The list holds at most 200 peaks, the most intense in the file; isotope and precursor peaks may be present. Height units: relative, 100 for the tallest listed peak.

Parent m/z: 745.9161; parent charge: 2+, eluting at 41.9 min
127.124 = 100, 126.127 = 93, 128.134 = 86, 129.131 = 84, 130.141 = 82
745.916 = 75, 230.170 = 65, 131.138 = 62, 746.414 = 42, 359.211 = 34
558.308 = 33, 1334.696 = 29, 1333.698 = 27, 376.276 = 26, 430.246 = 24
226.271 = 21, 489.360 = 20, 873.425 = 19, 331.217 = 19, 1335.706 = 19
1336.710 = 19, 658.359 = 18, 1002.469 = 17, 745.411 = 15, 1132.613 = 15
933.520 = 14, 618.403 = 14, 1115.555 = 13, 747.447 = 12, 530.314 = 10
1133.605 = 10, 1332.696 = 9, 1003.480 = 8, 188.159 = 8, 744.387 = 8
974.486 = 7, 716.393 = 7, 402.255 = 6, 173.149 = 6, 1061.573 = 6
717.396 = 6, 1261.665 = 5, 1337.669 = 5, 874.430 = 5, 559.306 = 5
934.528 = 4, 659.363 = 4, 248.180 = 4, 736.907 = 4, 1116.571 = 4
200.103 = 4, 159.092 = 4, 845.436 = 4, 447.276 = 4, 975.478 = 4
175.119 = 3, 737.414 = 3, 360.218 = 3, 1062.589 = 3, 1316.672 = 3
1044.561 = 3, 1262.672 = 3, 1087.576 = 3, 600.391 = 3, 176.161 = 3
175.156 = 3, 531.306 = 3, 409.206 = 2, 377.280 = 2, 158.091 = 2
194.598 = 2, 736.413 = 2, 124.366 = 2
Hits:
1. [+229.1629]-EAQWEELK[+229.1629] | 99%
Modifications: a TMT 6/10/11-plex tag on the N-terminus and a TMT 6/10/11-plex tag on K8
Molecular formula: C62[13C]8H109N13[15N]2O20
Error: -0.4 ppm
Cleavages seen: 6 of 7
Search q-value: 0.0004
Labelled peaks: 127.124 reporter | 126.127 reporter | 128.134 reporter | 129.131 reporter | 130.141 reporter | 745.916 precursor²⁺ | 230.170 whole tag | 131.138 reporter | 746.414 precursor²⁺+i | 359.211 b1 | 558.308 b3 | 376.276 y1 | 430.246 b2 | 489.360 y2 | 873.425 b5 | 331.217 a1 | 1002.469 b6 | 1132.613 y7 | 933.520 y5 | 618.403 y3 | 1115.555 b7 | 530.314 a3 | 1003.480 b6+i | 402.255 a2 | 1061.573 y6 | 874.430 b5+i | 559.306 b3+i | 934.528 y5+i | 736.907 precursor-H2O²⁺ | 200.103 int(AQ) | 159.092 imm W | 845.436 a5 | 737.414 precursor-H2O²⁺+i | 360.218 b1+i | 1044.561 y6-NH3 | 600.391 y3-H2O | 377.280 y1+i

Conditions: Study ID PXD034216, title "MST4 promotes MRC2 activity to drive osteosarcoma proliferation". Organism of origin: Homo sapiens. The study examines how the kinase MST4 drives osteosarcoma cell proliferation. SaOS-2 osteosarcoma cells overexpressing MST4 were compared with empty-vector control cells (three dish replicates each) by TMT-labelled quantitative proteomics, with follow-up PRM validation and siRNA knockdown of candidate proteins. Conditions of this sample: strain: SaOS-2; material: osteosarcoma cells; tmt mix: MST4 overexpression and empty vector control, three replicates each. Digestion was done with trypsin. The peptide ions were fragmented by HCD; the mass spectrometer was Orbitrap Fusion.